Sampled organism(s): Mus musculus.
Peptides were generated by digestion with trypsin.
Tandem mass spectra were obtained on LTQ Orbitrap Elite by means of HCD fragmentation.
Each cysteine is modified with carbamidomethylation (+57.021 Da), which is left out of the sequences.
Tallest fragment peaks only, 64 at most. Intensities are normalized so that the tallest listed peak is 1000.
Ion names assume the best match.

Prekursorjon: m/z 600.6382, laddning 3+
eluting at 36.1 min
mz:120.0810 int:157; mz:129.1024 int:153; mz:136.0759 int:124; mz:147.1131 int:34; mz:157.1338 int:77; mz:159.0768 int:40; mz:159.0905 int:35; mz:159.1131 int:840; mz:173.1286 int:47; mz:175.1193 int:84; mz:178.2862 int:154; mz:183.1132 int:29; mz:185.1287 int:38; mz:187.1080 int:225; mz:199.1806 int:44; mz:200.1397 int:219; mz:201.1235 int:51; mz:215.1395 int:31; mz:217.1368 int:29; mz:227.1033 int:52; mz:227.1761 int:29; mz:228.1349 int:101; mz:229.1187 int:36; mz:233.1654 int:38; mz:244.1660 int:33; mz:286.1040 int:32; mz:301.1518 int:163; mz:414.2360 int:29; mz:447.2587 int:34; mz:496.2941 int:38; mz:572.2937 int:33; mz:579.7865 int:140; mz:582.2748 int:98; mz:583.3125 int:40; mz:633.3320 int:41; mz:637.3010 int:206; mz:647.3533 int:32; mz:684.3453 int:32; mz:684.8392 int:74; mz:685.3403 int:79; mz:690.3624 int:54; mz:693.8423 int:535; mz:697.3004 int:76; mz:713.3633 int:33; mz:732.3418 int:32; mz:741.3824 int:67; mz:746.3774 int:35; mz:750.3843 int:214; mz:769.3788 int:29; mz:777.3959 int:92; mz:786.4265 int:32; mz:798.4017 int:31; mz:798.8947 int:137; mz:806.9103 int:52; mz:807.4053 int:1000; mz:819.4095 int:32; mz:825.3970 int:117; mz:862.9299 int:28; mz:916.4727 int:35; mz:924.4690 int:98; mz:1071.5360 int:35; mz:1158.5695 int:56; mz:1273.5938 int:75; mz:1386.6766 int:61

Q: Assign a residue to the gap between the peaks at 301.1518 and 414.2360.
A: Gap 113.0842: leucine or isoleucine (L/I), residue mass 113.0841.

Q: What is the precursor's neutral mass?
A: 1798.893 Da, calculated as (m/z − 1.00728) × 3.

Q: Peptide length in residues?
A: Length: 15 residues.

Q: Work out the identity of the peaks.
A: y1 +R (175.1193) | y4 +MFE (582.2748) | y5 +D (697.3004) | y6 +K (825.3970) | y7 +V (924.4690) | y8 +F (1071.5360) | y9 +S (1158.5695) | y9++ (579.7865) | y10 +D (1273.5938) | y10++ (637.3010) | y11 +L (1386.6766) | y11++ (693.8423) | y12++ +I (750.3843) | y13++ +N (807.4053) | b2 +SV (187.1080) | b3 +N (301.1518) | b4 +I (414.2360) | y11-H2O++ (684.8392) | y12-H2O++ (741.3824) | y13-H2O++ (798.4017) | y13-NH3++ (798.8947) | a2 (159.1131) | internal IL-CO (199.1806) | internal NI-CO (200.1397) | internal LD-CO (201.1235) | internal IL (227.1761) | internal NI (228.1349) | internal LD (229.1187) | F immonium (120.0810) | y11-H2O++ 13C (685.3403)

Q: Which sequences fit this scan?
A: SVNILDSFVKDMFER
Assignment confidence: 99%

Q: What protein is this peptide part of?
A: H2B.W histone 2 (H2bw2, Q9DAB5), residues 157 to 171.

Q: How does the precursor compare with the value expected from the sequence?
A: The expected m/z is 600.6381, making the error +0.2 ppm.

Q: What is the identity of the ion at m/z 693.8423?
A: The identity of the m/z 693.8423 peak is y11++: the last 11 residues (LDSFVKDMFER), charge 2+.

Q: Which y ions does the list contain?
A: y1, y4, y5, y6, y7, y8, y9, y10, y11, y12 and y13.